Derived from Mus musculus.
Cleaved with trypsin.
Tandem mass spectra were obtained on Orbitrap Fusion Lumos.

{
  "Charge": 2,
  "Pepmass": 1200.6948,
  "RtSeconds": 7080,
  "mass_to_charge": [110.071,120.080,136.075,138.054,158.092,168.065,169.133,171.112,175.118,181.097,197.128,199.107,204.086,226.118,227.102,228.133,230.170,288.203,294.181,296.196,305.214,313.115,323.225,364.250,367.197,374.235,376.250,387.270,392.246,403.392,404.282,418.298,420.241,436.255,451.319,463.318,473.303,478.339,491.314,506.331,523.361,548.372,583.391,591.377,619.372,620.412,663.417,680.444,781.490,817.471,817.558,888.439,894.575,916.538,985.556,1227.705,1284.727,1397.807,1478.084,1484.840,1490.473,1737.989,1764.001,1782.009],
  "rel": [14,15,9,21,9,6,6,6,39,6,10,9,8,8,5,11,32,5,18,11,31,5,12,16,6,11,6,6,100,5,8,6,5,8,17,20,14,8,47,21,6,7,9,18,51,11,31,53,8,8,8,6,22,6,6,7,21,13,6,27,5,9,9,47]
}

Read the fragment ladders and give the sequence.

The precursor ion (m/z 1200.6948, charge 2+) has a neutral mass of 2399.375 Da.

With water plus a proton (19.018) as the starting point, the y ladder from the C-terminus reads:
y1 175.118: +156.100 = R
y2 288.203: +113.085 = L/I
y3 387.270: +99.067 = V
y5 583.391: +196.121 = tentatively P + V, order unknown
y6 680.444: +97.053 = P
y7 781.490: +101.046 = T
y8 894.575: +113.085 = L/I
y? 1227.705: +333.130 = tentatively F + W, or M(+15.99) + W, order unknown
y? 1284.727: +57.022 = G
y? 1397.807: +113.080 = L/I
y? 1484.840: +87.033 = S
y? 1782.009: +297.169 = a gap of unknown composition
MH+ - last y ion: 618.37 = a gap of unknown composition

Here is the b series, read from the N-terminus and starting from a proton (1.007):
b1 392.246: +391.239 = S with the terminal +304.21
b2 491.314: +99.068 = V
b3 619.372: +128.058 = Q
b5 817.471: +198.099 = tentatively P + T, order unknown
b6 916.538: +99.067 = V

Combined: (+304.21)-SVQ[198.099]VSLG[333.130]LTP[196.121]VLR. These steps give only the mass of each gap. Each L may be isoleucine.

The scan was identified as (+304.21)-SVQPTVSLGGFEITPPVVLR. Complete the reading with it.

The gap of 198.099 is PT, calculated 198.100.
The gap of 333.130 is GFE, calculated 333.132.
The gap of 196.121 is PV, calculated 196.121.
Its calculated mass is 2399.375 Da, and the precursor gives 2399.375.

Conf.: high, 99%
Assigned peaks: 175.118 is y(1) | 288.203 is y(2) | 387.270 is y(3) | 583.391 is y(5) | 680.444 is y(6) | 781.490 is y(7) | 894.575 is y(8) | 1227.705 is y(11) | 1284.727 is y(12) | 1397.807 is y(13) | 1484.840 is y(14) | 1782.009 is y(17) | 392.246 is b(1) | 491.314 is b(2) | 619.372 is b(3) | 817.471 is b(5) | 916.538 is b(6) | 158.092 is y(1)-NH3 | 663.417 is y(6)-NH3 | 1764.001 is y(17)-H2O | 473.303 is b(2)-H2O | 985.556 is b(7)-H2O | 364.250 is a(1) | 463.318 is a(2) | 591.377 is a(3) | 169.133 is internal PV-CO | 171.112 is internal LG | 181.097 is internal PT-H2O | 197.128 is internal PV | 199.107 is internal PT | 226.118 is internal QP | 228.133 is internal VQ | 294.181 is internal PPV | 296.196 is internal PVV | 506.331 is internal PPVVL | 120.080 is immonium F | 305.214 is intact tag